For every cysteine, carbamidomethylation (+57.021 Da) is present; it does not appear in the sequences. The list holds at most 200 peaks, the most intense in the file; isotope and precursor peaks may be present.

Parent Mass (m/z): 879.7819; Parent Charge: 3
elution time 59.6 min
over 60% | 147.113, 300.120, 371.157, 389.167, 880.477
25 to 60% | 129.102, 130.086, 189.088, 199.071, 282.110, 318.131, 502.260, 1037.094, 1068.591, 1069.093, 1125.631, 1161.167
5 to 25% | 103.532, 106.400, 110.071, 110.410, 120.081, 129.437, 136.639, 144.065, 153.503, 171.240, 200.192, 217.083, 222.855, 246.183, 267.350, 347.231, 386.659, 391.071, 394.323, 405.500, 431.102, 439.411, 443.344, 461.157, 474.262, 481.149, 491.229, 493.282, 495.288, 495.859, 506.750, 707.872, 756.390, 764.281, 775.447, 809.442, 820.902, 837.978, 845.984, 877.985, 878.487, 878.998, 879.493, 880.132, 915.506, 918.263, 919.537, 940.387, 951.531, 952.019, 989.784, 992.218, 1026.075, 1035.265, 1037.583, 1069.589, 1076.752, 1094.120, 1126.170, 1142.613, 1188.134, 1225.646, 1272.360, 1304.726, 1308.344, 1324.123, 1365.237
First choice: DTTALSFFHM(ox)LNGAALRGEIETVK - good, 90%
Monoisotopic mass: 2636.3268 Da; Precursor error: -1.1 ppm; Share of listed intensity explained: 43%; Protein match: Leucine-rich PPR motif-containing protein, mitochondrial (LRPPRC, P42704); Position in protein: 783-806; Protein's organism: Homo sapiens; Measured neutral mass: 2636.324 Da; Stretches of unproven order: D1-T2, S6-F8, M10-E21
Assignments: y1+ at 147.113, y2+ at 246.183, y3+ at 347.231, y15++ at 809.442, y16++ at 877.985, b2+ at 217.083, b3+ at 318.131, b4+ at 389.167, b5+ at 502.260, y1-H2O+ at 129.102, y1-NH3+ at 130.086, b2-H2O+ at 199.071, b3-H2O+ at 300.120, b4-H2O+ at 371.157, a2+ at 189.088, a5+ at 474.262, immonium H at 110.071, immonium F at 120.081, y16++ iso1 at 878.487

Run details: Origin (species): Homo sapiens. Proteolytic enzyme: trypsin. Note that fragmentation was by HCD.